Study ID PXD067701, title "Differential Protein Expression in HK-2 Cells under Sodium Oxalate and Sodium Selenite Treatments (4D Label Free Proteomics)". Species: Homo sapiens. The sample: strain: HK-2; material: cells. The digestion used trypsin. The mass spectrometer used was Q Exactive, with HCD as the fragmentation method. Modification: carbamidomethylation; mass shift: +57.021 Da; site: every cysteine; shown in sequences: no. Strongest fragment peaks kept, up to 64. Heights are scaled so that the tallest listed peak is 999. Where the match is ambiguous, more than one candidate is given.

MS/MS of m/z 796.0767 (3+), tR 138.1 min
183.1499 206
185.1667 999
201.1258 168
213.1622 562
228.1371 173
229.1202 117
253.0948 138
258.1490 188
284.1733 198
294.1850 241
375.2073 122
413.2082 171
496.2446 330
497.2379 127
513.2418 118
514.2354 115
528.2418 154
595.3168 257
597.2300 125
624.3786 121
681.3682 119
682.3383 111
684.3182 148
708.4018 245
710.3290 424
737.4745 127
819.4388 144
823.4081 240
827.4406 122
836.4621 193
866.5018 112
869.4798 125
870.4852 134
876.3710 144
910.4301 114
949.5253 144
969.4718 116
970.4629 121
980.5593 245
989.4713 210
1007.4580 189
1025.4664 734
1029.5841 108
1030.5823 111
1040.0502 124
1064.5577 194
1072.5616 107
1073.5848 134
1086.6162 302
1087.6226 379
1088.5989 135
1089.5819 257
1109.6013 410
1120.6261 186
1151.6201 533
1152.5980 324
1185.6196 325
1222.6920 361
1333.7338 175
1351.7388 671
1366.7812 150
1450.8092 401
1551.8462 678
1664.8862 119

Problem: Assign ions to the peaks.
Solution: y2+ at 294.1850; y4+ at 496.2446; y5+ at 595.3168; y6+ at 708.4018; y7+ at 836.4621; y8+ at 949.5253; y9+ at 1064.5577; y10+ at 1151.6201; y12++ at 681.3682; b6+ at 597.2300; b8+ at 823.4081; b9+ at 910.4301; b10+ at 1025.4664; b10++ at 513.2418; y7-NH3+ at 819.4388; b10-H2O+ at 1007.4580; b14-H2O++ at 710.3290; internal-LSDP at 413.2082

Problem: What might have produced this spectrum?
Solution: ASDHEGLLSDPLSDLQLVSDFK
Probability: 99%